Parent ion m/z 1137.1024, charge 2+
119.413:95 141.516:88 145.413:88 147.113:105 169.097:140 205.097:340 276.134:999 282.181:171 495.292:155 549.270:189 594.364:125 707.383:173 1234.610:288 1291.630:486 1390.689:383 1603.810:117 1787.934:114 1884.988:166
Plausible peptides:
1) GFALPAINVVGTNSVNAVMEAAK | 90%
Error: +0.7 ppm; Matched intensity: 89%; Bonds covered: 10 of 22; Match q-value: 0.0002; Protein match: Fructose-bisphosphate aldolase (fbaA, B9L8T6)
Interpreted peaks:
147.113 y1
549.270 y5
1234.610 y12
1291.630 y13
1390.689 y14
1603.810 y16
1787.934 y18
1884.988 y19
205.097 b2
276.134 b3
169.097 PA internal
282.181 ALP internal
495.292 PAINV internal
594.364 PAINVV internal

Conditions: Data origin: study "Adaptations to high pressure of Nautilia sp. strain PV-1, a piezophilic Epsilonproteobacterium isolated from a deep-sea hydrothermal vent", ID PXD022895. Sample source (organism): Nautilia sp. PV-1. Conditions of this sample: strain: PV-1; material: cells; genome: NZ_CP026530. The protease used was trypsin. Instrument: Q Exactive HF.